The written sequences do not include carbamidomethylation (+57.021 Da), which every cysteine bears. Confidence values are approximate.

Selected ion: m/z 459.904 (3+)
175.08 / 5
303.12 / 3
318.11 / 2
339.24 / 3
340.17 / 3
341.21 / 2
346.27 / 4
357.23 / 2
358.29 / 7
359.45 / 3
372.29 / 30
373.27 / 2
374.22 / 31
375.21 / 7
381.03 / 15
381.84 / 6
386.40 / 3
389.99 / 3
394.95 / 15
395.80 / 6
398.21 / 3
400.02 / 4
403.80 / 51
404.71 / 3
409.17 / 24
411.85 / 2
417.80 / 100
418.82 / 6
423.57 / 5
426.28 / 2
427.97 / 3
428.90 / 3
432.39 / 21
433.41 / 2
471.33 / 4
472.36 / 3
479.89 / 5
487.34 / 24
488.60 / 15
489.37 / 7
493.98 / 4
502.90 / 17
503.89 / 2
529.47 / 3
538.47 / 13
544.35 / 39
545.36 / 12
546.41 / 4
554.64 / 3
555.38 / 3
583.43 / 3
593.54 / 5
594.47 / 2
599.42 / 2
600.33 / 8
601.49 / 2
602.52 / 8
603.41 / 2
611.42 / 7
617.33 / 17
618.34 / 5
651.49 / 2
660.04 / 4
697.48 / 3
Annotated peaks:
y(1) +R	175.08
y(3) +AQ	374.22
y(4) +I	487.34
y(5) +G	544.35
b(4)	471.33
b(5) +E	600.33
b(7)++ +N(-17.03)H	417.80
b(9)++ +GI	502.90
b(10)++ +A	538.47
b(3)-H2O	339.24
b(7)-NH3++ or b(7)-H2O++	409.17
b(11)++ or y(11)-H2O++	602.52
y(3) isotope	375.21
y(5) isotope	545.36
b(5) isotope	601.49
Call: RLSNEN(-17.03)HGIAQR (70%) or RLSN(-17.03)ENHGIAQR (5%) or something unlisted (25%)
The peaks do not settle the modification site.
Measured neutral mass: 1376.690 Da

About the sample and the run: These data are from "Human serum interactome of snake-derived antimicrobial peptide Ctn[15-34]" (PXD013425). Taxon: Homo sapiens. The proteins had been digested by trypsin. Spectra were acquired by CID fragmentation; the instrument was LTQ Orbitrap Velos. The fragment scans are low resolution (about ±0.5 m/z).